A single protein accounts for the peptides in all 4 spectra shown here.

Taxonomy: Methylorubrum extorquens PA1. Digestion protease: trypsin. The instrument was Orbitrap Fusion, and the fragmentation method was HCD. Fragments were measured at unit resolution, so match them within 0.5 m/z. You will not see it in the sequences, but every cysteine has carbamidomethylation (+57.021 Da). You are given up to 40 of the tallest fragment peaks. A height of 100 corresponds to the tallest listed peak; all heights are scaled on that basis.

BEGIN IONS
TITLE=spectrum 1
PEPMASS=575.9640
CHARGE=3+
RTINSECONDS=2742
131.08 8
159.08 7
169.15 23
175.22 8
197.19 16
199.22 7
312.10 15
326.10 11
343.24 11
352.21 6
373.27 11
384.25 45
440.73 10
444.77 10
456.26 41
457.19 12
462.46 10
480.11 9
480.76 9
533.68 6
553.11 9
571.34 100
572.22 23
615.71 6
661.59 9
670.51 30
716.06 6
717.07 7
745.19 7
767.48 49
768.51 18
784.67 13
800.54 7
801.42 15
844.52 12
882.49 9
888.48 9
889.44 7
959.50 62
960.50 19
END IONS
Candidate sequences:
1) ASGERETLDPVDLPAR (0.99)
Labelled peaks: y1 175.22, y3 343.24, y4 456.26, y5 571.34, y6 670.51, y7 767.48, y7^2+ 384.25, y8 882.49, y14^2+ 784.67, b2 159.08, b8 844.52, b9 959.50, b9^2+ 480.11, a2 131.08, y4 M+1 457.19, y5 M+1 572.22, y7 M+1 768.51, b9 M+1 960.50

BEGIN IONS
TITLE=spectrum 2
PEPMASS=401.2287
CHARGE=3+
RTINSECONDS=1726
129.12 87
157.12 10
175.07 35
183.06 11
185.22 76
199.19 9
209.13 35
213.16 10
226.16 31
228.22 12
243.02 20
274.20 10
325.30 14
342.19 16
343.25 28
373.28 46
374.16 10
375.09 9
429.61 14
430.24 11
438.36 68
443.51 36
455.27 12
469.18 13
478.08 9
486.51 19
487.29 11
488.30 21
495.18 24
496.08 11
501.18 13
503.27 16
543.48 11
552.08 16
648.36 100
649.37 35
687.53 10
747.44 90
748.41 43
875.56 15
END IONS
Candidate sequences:
1) VLNKVCDVVR (0.99)
Labelled peaks: y1 175.07, y2 274.20, y3 373.28, y4 488.30, y5 648.36, y6 747.44, y7 875.56, y7^2+ 438.36, y8^2+ 495.18, y9^2+ 552.08, b2 213.16, b4 455.27, b4^2+ 228.22, y1-H2O 157.12, y8-H2O^2+ 486.51, a2 185.22, y5 M+1 649.37, y6 M+1 748.41

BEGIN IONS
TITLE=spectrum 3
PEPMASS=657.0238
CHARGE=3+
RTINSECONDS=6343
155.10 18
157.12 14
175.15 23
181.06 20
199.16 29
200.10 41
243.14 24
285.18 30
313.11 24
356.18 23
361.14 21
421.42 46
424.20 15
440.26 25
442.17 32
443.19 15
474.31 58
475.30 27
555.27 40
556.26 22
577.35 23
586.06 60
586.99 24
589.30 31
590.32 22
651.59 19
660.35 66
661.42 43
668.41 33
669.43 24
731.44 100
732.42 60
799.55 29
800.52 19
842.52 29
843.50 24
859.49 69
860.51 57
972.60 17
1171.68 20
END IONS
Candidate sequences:
1) AGAIEILMPTIQAADLWR (0.99)
Labelled peaks: y1 175.15, y2 361.14, y2^2+ 181.06, y3 474.31, y4 589.30, y5 660.35, y6 731.44, y7 859.49, y8 972.60, y10^2+ 586.06, y11^2+ 651.59, b3 200.10, b4 313.11, b5 442.17, b6 555.27, b7 668.41, b8 799.55, b5-H2O 424.20, a4 285.18, y1-H2O or b4^2+ 157.12, y6 M+1 732.42, b8 M+1 800.52

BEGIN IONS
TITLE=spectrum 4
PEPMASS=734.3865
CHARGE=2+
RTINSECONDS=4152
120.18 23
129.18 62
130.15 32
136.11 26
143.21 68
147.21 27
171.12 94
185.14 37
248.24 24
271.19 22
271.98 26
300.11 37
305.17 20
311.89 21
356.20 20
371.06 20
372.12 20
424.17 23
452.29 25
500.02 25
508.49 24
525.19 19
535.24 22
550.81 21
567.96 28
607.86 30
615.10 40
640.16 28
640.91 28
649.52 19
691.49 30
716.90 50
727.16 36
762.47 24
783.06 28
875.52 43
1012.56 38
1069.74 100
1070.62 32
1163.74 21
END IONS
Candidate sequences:
1) GIEVGHIFYFGTK (0.99)
Labelled peaks: y1 147.21, y2 248.24, y3 305.17, y4 452.29, y5 615.10, y6 762.47, y7 875.52, y8 1012.56, y9 1069.74, y9^2+ 535.24, y11^2+ 649.52, b2 171.12, b3 300.11, b10 1163.74, y1-H2O 129.18, a2 143.21, immonium F 120.18, immonium Y 136.11, y9 M+1 1070.62

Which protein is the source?
Proline--tRNA ligase (proS, A9W1L5).

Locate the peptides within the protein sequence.
VLNKVCDVVR (49-58), AGAIEILMPTIQAADLWR (64-81), GIEVGHIFYFGTK (281-293), ASGERETLDPVDLPAR (422-437).

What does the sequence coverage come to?
13% coverage, from 57 of 441 residues.